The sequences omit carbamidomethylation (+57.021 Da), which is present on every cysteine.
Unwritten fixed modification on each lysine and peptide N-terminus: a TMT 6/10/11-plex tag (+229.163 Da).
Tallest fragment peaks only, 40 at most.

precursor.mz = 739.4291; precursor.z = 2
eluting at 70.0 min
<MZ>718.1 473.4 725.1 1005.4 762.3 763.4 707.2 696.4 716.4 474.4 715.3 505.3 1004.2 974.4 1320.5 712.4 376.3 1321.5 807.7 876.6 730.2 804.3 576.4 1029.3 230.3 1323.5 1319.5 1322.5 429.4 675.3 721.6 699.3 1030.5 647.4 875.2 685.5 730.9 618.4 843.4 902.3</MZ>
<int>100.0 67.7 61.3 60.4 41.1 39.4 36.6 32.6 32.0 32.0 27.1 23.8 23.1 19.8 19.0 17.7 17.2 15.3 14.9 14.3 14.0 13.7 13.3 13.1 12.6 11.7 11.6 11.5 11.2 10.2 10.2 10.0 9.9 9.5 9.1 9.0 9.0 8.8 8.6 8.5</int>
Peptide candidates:
  AQFADIEPK picked at isotope +1 - fairly high
Modified residues: only the fixed ones | Calculated monoisotopic mass: 1475.8390 Da | Stretches of unproven order: A1-Q2
Matched peaks: y2 at 473.4, b5 at 762.3, y4 at 715.3, y1 at 376.3, prec-H2O^2 at 730.2, b3 at 576.4, b2 at 429.4, b4 at 647.4, b6 at 875.2

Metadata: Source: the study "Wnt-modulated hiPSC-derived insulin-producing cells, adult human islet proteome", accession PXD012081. Derived from Homo sapiens. Sample details: run type: fraction series; material: hiPSC-derived pancreatic endocrine cells and adult pancreatic islets (mixed in TMT pool); extract: basic pH reversed-phase peptide fraction. Proteins were subjected to digestion with trypsin. Mass spectrometer Orbitrap Fusion, fragmentation CID. Fragments were measured at unit resolution, so match them within 0.5 m/z.